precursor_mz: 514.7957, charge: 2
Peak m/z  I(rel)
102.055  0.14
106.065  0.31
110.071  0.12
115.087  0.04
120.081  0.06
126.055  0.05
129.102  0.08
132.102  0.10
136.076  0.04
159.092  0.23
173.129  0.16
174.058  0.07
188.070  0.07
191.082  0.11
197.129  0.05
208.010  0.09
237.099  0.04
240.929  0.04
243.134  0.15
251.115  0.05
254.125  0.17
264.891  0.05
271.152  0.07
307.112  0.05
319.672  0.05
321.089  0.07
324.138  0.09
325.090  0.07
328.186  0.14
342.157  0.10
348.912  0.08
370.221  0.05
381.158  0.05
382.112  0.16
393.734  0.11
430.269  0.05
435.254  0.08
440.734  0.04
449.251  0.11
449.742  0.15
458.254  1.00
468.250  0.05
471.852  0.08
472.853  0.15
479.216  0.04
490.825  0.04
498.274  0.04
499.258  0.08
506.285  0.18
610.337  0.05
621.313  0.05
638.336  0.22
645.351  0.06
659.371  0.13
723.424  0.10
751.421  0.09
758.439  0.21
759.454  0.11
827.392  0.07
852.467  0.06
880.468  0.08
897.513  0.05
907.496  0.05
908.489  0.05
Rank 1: NRVERLEL, 99%
Modifications: none | Molecular formula: C43H77N15O14 | Matched intensity: 30% | Bond coverage: 5 of 7 | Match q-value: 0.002 | Source protein: Protein Daple (CCDC88C, Q9P219) | Stretches of unproven order: N1-R2, L6-E7
Peaks accounted for:
ion	m/z
Imm-E	102.055
y1	132.102
y2-H2O	243.134
b2-NH3	254.125
b2	271.152
b5-NH3^2+	319.672
b5^2+	328.186
b3	370.221
b7-NH3^2+	440.734
b7^2+	449.251
b4	499.258
precursor-NH3^2+	506.285
b5-NH3	638.336
y5	659.371
b6-NH3	751.421
y6	758.439
b7-NH3	880.468
y7-NH3	897.513

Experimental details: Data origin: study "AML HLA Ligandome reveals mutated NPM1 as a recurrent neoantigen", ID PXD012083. The biological source of the sample is Homo sapiens. Sample conditions: material: peripheral blood mononuclear cells; clinical group: acute myeloid leukemia; extract: HLA-bound peptides (immunoprecipitation). Data were acquired on peptides that had not been treated with a protease. Precursor fragmentation: HCD.